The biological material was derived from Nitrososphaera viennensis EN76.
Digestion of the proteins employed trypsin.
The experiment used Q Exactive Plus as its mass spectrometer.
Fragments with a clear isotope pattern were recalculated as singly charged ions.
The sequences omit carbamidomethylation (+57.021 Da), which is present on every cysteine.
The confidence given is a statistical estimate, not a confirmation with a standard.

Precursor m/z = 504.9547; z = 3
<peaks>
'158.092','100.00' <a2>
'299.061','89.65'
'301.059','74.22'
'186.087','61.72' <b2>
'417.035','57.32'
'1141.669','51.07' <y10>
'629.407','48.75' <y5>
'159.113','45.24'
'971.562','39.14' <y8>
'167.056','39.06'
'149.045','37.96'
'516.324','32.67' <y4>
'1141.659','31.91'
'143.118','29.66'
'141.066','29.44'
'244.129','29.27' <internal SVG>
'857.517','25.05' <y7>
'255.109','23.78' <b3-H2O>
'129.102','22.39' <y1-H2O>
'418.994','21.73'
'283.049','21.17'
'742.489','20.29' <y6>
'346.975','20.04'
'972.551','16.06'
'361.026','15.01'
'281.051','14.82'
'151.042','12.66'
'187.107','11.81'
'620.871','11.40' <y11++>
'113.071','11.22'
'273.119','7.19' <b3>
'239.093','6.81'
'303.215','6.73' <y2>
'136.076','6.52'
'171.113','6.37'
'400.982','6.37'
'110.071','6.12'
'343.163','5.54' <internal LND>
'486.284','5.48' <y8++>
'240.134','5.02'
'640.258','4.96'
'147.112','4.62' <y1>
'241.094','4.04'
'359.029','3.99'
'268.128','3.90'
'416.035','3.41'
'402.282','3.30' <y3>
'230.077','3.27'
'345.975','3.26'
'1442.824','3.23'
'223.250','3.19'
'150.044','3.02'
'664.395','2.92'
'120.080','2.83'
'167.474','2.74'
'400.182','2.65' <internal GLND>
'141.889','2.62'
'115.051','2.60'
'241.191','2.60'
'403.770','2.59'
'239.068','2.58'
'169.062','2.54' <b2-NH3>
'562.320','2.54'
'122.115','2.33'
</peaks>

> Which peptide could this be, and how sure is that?
NASVGLNDLLNVRK
ID confidence: near certain, 99%
Also possible: none close

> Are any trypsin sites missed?
1, after R13.

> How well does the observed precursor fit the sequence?
Expected m/z 504.9546; deviation +0.2 ppm.